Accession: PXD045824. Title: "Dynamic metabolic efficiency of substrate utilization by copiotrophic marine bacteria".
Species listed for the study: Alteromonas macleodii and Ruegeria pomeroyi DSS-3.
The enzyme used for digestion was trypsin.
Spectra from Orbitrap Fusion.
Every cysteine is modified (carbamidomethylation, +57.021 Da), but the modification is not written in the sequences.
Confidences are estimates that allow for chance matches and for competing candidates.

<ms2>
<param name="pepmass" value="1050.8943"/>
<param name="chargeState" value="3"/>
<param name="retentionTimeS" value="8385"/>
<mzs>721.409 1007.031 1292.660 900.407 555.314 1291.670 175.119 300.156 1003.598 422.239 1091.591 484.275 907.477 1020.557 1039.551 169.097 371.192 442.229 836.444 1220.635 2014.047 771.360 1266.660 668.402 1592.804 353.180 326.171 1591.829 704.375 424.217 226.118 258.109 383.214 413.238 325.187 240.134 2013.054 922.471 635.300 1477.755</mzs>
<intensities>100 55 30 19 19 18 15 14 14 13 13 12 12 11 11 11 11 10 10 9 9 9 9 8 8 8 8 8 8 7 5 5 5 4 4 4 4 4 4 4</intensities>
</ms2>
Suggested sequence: ADLLAALEQGGVPGGPINSVAEALADPQIAHR
Confidence in the match: 90%
Formula: C137H224N40O45; Mass error: +4.5 ppm; Share of listed intensity explained: 76%; Bonds covered: 18 of 31; Measured neutral mass: 3149.661 Da; Order not shown by the fragments: A1-L3, E8-G11, P13-I17, S19-V20, P27-I29, A30-H31
Interpreted peaks: 175.119 is y1, 226.118 is int. PQ, 258.109 is int. EQ, 300.156 is b3, 325.187 is int. PIN, 353.180 is int. LEQ-H2O, 371.192 is int. LEQ, 383.214 is y3, 413.238 is b4, 422.239 is int. PGGPI, 442.229 is int. ALEQ, 484.275 is b5, 555.314 is b6, 668.402 is b7, 704.375 is y6-NH3, 721.409 is y6, 836.444 is y7, 907.477 is y8, 1007.031 is y20++, 1020.557 is y9, 1039.551 is b11, 1091.591 is y10, 1220.635 is y11, 1291.670 is y12, 1477.755 is y14, 1591.829 is y15, 2013.054 is y20, 2014.047 is y20 iso1